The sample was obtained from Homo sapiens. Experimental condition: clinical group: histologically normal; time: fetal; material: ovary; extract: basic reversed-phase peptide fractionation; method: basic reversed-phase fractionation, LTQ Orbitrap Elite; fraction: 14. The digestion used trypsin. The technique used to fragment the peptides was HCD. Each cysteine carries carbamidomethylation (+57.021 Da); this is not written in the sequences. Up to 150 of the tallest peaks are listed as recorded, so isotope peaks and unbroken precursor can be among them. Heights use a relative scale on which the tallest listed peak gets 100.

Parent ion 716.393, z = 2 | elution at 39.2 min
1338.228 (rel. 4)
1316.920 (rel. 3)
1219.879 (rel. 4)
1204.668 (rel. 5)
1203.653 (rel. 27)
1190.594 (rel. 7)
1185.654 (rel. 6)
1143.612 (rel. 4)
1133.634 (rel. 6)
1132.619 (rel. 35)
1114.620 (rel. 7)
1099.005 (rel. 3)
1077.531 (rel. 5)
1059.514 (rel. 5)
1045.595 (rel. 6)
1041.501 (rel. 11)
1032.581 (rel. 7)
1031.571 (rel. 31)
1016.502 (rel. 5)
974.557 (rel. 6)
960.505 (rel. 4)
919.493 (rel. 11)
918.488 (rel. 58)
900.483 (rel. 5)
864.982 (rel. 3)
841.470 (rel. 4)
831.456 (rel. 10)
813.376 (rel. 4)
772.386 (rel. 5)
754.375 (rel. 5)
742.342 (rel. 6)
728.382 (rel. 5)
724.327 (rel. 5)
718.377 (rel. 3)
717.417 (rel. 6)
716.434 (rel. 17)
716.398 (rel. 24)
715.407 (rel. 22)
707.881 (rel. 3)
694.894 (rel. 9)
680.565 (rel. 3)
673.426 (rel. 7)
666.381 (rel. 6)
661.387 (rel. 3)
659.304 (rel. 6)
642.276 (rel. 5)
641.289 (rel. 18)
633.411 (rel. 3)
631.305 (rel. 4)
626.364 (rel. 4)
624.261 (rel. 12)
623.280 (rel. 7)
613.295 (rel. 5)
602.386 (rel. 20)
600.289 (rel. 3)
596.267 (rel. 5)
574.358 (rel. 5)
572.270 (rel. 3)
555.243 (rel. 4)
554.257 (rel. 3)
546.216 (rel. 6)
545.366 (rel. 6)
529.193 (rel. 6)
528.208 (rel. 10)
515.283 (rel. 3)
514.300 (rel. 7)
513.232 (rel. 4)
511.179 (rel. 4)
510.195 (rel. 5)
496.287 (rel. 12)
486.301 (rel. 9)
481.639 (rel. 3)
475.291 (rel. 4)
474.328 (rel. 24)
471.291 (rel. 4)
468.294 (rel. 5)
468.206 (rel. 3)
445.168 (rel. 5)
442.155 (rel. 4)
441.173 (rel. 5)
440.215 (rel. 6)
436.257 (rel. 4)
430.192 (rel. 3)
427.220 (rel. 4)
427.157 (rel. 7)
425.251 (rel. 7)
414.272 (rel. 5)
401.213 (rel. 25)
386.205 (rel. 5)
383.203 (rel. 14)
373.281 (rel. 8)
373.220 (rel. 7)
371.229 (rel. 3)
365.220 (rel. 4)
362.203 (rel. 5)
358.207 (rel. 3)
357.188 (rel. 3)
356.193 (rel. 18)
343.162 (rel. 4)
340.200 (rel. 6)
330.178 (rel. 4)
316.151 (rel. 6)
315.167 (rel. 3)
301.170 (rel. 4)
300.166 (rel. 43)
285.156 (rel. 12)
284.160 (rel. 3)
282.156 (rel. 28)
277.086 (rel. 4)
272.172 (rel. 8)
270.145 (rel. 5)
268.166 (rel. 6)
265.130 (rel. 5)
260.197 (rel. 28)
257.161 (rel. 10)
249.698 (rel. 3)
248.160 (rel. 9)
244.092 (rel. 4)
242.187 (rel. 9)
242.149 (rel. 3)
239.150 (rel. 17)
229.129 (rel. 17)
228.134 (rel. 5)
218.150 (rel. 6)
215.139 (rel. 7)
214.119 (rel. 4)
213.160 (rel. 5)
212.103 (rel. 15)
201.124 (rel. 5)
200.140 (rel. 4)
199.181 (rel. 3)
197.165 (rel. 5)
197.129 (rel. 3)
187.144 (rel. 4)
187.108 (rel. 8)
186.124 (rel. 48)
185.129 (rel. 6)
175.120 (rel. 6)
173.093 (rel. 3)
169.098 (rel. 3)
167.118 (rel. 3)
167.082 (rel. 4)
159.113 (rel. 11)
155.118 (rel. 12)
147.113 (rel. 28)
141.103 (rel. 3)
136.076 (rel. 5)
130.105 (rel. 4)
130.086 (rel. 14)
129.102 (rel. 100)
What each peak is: 129.10 is y1-H2O, 130.09 is y1-NH3, 130.11 is y1-H2O isotope, 147.11 is y1, 173.09 is internal AT, 187.14 is internal TI-CO, 197.13 is internal TI-H2O, 200.14 is internal KA, 201.12 is internal IS, 212.10 is b2-NH3, 215.14 is internal TI, 229.13 is b2, 242.19 is y2-H2O, 244.09 is internal DGA, 260.20 is y2, 272.17 is a3, 282.16 is b3-H2O, 300.17 is b3, 301.17 is b3 isotope, 315.17 is internal ISN, 373.22 is a4, 373.28 is y3, 383.20 is b4-H2O, 401.21 is b4, 414.27 is internal KATI, 430.19 is internal ISND, 474.33 is y4, 486.30 is a5, 496.29 is b5-H2O, 514.30 is b5, 545.37 is y5, 602.39 is y6, 666.38 is y13++, 707.88 is precursor-NH3++, 716.40 is precursor++, 813.38 is b8-NH3, 831.46 is y8, 900.48 is y9-H2O, 918.49 is y9, 919.49 is y9 isotope, 1031.57 is y10, 1032.58 is y10 isotope, 1041.50 is b11-H2O, 1059.51 is b11, 1132.62 is y11, 1185.65 is y12-H2O, 1203.65 is y12
Putative peptide: (+43.01)-GKATISNDGATILK
Confidence: confident, 99%
PTMs: carbamylation on the N-terminus
Molecular formula: C60H106N18O22
Theoretical neutral mass: 1430.7729 Da
Explained intensity: 53%
Cleavages seen: 12 of 13
Taxon: Homo sapiens
Residues the ladder does not order: N7-D8